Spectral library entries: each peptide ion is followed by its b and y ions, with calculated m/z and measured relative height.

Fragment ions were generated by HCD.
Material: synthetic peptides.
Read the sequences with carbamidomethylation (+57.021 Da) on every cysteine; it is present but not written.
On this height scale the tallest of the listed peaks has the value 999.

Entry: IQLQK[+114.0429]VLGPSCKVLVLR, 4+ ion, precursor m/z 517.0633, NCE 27
175.119 30 y1
242.150 270 b2
288.203 30 y2
355.234 70 b3
357.883 50 y9 3+
363.219 40 b5 2+
376.890 10 y10 3+
387.271 50 y3
412.753 30 b6 2+
414.585 20 y11 3+
444.278 30 y7 2+
469.295 20 b7 2+
483.293 70 b4
487.794 30 y8 2+
497.806 20 b8 2+
500.355 70 y4
528.320 90 y13 3+
536.321 360 y9 2+
564.832 999 y10 2+
571.006 50 y14 3+
599.424 80 y5
608.701 250 y15 3+
621.374 879 y11 2+
651.387 50 y16 3+
670.908 180 y12 2+
725.430 70 b5
727.519 10 y6
791.977 90 y13 2+
824.499 90 b6
856.006 20 y14 2+
887.549 20 y7
937.583 10 b7
974.582 20 y8
1128.656 10 y10

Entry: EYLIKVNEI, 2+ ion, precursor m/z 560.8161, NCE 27
132.102 440 y1
261.145 60 y2
293.113 519 b2
375.187 60 y3
406.197 170 b3
414.763 60 y7 2+
474.256 70 y4
496.295 20 y8 2+
519.281 40 b4
602.351 999 y5
715.435 869 y6
746.445 50 b6
828.519 759 y7
860.488 80 b7
989.530 130 b8
991.582 40 y8

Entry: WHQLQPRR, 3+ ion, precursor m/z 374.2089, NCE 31
175.119 519 y1
214.640 60 y3 2+
278.669 50 y4 2+
324.146 250 b2
335.211 260 y5 2+
399.241 999 y6 2+
428.273 180 y3
452.204 50 b3
467.770 939 y7 2+
556.331 60 y4
565.288 90 b4
669.415 90 y5
797.474 70 y6

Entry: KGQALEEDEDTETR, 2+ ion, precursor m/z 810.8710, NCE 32
175.119 270 y1
186.124 150 b2
276.167 430 y2
314.182 200 b3
385.219 220 b4
405.209 50 y3
498.303 220 b5
506.257 719 y4
621.284 210 y5
627.346 130 b6
746.824 40 y13 2+
750.326 470 y6
756.389 50 b7
865.353 400 y7
871.416 200 b8
994.396 589 y8
1115.485 210 b10
1123.439 999 y9
1236.523 679 y10
1307.560 589 y11
1345.575 70 b12
1492.640 579 y13